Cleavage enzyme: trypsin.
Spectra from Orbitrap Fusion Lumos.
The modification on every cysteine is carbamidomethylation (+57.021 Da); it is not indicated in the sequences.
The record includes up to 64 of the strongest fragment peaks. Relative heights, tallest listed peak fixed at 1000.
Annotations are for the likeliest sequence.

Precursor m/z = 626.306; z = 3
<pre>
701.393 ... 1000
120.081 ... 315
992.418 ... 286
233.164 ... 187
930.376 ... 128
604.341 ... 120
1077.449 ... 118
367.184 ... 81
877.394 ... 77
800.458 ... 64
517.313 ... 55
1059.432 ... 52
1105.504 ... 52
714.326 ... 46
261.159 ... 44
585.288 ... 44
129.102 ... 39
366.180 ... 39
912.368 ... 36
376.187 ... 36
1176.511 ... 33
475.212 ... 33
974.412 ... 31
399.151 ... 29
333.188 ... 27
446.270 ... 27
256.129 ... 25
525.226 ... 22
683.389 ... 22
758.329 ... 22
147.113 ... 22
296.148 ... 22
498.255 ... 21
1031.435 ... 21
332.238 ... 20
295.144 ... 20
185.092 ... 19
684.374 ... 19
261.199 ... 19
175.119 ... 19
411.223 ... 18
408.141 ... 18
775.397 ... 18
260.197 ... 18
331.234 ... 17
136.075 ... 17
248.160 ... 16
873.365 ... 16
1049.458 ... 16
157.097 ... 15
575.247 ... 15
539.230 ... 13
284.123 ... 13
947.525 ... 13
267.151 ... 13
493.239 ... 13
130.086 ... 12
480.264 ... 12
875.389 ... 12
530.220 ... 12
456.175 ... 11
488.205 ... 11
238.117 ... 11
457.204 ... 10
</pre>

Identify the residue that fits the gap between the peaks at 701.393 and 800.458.
The interval measures 99.065 and matches valine (V), residue mass 99.068.

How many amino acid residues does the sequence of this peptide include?
19 residues.

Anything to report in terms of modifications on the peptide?
Modifications to report: none.

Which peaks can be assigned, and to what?
175.119 y1 +R, 333.188 y3 +GT, 446.270 y4 +L, 517.313 y5 +A, 604.341 y6 +S, 701.393 y7 +P, 800.458 y8 +V, 947.525 y9 +F, 475.212 b5, 758.329 b8 +PGE, 873.365 b9 +D, 930.376 b10 +G, 1077.449 b11 +F, 539.230 b11(2+), 1176.511 b12 +V, 683.389 y7-H2O, 684.374 y7-NH3, 457.204 b5-H2O, 912.368 b10-H2O, 1059.432 b11-H2O, 530.220 b11-H2O(2+), 1049.458 a11, 157.097 int(SP-CO), 185.092 int(SP), 238.117 int(PSA-H2O), 256.129 int(PSA), 284.123 int(PGE), 399.151 int(PGED), 456.175 int(PGEDG), 120.081 imm. F

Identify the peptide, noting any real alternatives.
SDKGSPGEDGFVPSALGTR (99%)

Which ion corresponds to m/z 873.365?
m/z 873.365 is due to b9, that is, the first 9 residues (SDKGSPGED), charge 1+.